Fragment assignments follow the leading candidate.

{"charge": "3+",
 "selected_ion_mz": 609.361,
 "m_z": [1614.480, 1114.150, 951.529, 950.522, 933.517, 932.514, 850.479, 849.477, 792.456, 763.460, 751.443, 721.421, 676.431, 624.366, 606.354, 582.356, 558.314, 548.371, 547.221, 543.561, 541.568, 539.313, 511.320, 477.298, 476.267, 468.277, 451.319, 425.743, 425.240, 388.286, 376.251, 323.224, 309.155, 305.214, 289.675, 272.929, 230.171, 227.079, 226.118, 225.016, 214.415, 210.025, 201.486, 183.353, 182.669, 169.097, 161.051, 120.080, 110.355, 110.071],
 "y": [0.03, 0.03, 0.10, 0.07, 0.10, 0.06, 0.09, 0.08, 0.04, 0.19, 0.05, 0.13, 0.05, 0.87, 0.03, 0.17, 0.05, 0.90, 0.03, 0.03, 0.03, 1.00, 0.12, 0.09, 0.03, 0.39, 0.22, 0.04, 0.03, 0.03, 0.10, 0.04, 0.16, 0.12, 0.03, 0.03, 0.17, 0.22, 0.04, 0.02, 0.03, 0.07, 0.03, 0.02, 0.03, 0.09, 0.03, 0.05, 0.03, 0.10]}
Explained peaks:
- imm. F, 120.08
- internal-PA, 169.10
- internal-PAG, 226.12
- cleaved tag, 305.21
- b1, 376.25
- y1, 451.32
- b2, 477.30
- y2, 548.37
- b3-18, 606.35
- b3, 624.37
- y4, 676.43
- b4, 721.42
- y5, 763.46
- b5, 792.46
- b6, 849.48
- b7-18, 932.51
- b7, 950.52
Likeliest peptide: [TMTpro]-ATFPAGTLSGAPK[TMTpro]
Est. probability: 0.99
Not ruled out: n/a
Elemental formula: C71[13C]14H138N16[15N]4O23 | Calculated mass: 1825.0595 Da | Bonds covered: 11 of 12 | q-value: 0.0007 | Stretches of unproven order: G10-A11

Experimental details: Protease for the digest: trypsin. The instrument used was Orbitrap Exploris 480. These are deconvoluted peaks, so an ion of higher charge, the precursor included, can appear at its 1+ m/z.